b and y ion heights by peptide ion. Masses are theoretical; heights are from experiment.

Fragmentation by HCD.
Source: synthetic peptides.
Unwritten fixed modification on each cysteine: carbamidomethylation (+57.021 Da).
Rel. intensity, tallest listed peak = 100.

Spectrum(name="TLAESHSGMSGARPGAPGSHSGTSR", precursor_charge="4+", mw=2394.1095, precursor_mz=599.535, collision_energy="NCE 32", data=[(215.139, 36, "b2"), (286.176, 10, "b3"), (322.659, 8, "y6 2+"), (420.220, 17, "y4"), (443.212, 5, "y9 2+"), (507.252, 34, "y5"), (555.768, 5, "y12 2+"), (557.266, 7, "y18 3+"), (586.276, 19, "y19 3+"), (631.963, 30, "y20 3+"), (659.306, 6, "b21 3+"), (660.973, 31, "y21 3+"), (697.848, 6, "y15 2+"), (703.987, 15, "y22 3+"), (727.667, 100, "y23 3+"), (741.364, 16, "y16 2+"), (755.857, 7, "b16 2+"), (765.361, 4, "y24 3+"), (806.884, 6, "y17 2+"), (835.395, 24, "y18 2+"), (876.410, 16, "b19 2+"), (878.911, 51, "y19 2+"), (885.417, 4, "y9"), (947.440, 4, "y20 2+"), (990.956, 5, "y21 2+")])

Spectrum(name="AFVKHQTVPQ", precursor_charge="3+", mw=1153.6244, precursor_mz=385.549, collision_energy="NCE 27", data=[(147.076, 45, "y1"), (219.113, 73, "b2"), (244.129, 68, "y2"), (318.181, 10, "b3"), (356.200, 17, "b6 2+"), (406.724, 100, "b7 2+"), (456.259, 95, "b8 2+"), (468.767, 9, "y8 2+"), (504.785, 8, "b9 2+"), (583.335, 6, "b5"), (711.394, 13, "b6"), (812.441, 22, "b7"), (837.458, 3, "y7"), (911.510, 27, "b8")])

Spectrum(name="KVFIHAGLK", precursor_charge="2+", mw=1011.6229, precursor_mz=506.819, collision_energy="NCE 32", data=[(147.113, 12, "y1"), (228.171, 8, "b2"), (260.197, 2, "y2"), (317.218, 7, "y3"), (375.239, 3, "b3"), (377.224, 4, "b7 2+"), (388.255, 18, "y4"), (393.237, 5, "y7 2+"), (433.766, 1, "b8 2+"), (442.771, 4, "y8 2+"), (488.323, 2, "b4"), (525.314, 30, "y5"), (638.398, 20, "y6"), (696.419, 2, "b6"), (753.441, 3, "b7"), (785.467, 100, "y7"), (866.525, 8, "b8"), (884.535, 47, "y8")])

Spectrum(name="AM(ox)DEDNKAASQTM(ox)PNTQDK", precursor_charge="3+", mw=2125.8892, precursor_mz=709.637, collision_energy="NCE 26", data=[(147.113, 3, "y1"), (219.080, 21, "b2"), (262.140, 4, "y2"), (334.107, 7, "b3"), (351.674, 9, "y6 2+"), (390.198, 3, "y3"), (410.661, 2, "b7 2+"), (425.192, 5, "y7 2+"), (446.179, 4, "b8 2+"), (463.149, 4, "b4"), (475.716, 9, "y8 2+"), (481.698, 5, "b9 2+"), (491.246, 4, "y4"), (525.214, 2, "b10 2+"), (539.745, 3, "y9 2+"), (578.176, 4, "b5"), (583.261, 5, "y10 2+"), (589.243, 6, "b11 2+"), (605.289, 3, "y5"), (618.780, 2, "y11 2+"), (639.767, 13, "b12 2+"), (692.219, 3, "b6"), (702.342, 100, "y6"), (713.285, 7, "b13 2+"), (718.346, 3, "y13 2+"), (775.367, 7, "y14 2+"), (820.314, 3, "b7"), (832.881, 12, "y15 2+"), (849.377, 20, "y7"), (891.351, 7, "b8"), (897.402, 11, "y16 2+"), (933.386, 1, "b17 2+"), (950.425, 27, "y8"), (954.916, 71, "y17 2+"), (962.388, 13, "b9"), (1028.433, 1, "y18 2+"), (1049.420, 7, "b10"), (1078.483, 4, "y9"), (1165.515, 7, "y10"), (1177.479, 6, "b11"), (1236.552, 3, "y11"), (1278.527, 1, "b12"), (1307.590, 2, "y12"), (1425.562, 2, "b13")])

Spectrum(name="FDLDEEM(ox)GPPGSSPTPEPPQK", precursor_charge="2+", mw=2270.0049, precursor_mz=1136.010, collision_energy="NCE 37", data=[(263.103, 9, "b2"), (275.171, 3, "y2"), (372.224, 19, "y3"), (376.187, 1, "b3"), (469.277, 100, "y4"), (491.214, 4, "b4"), (620.256, 2, "b5"), (659.836, 4, "y13 2+"), (695.372, 16, "y6"), (749.299, 2, "b6"), (893.473, 10, "y8"), (980.505, 5, "y9"), (1067.537, 2, "y10"), (1124.558, 3, "y11"), (1221.611, 7, "y12"), (1318.664, 9, "y13"), (1375.685, 6, "y14")])

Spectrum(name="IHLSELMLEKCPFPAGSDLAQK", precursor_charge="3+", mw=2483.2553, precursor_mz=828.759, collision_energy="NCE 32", data=[(147.113, 11, "y1"), (251.150, 100, "b2"), (275.171, 7, "y2"), (346.208, 12, "y3"), (364.234, 33, "b3"), (443.735, 10, "y9 2+"), (459.293, 13, "y4"), (580.309, 15, "b5"), (693.393, 15, "b6"), (718.373, 15, "y7"), (789.410, 13, "y8"), (824.433, 16, "b7"), (886.463, 66, "y9"), (937.518, 10, "b8"), (1033.531, 7, "y10"), (1066.560, 8, "b9"), (1130.584, 38, "y11"), (1290.615, 12, "y12")])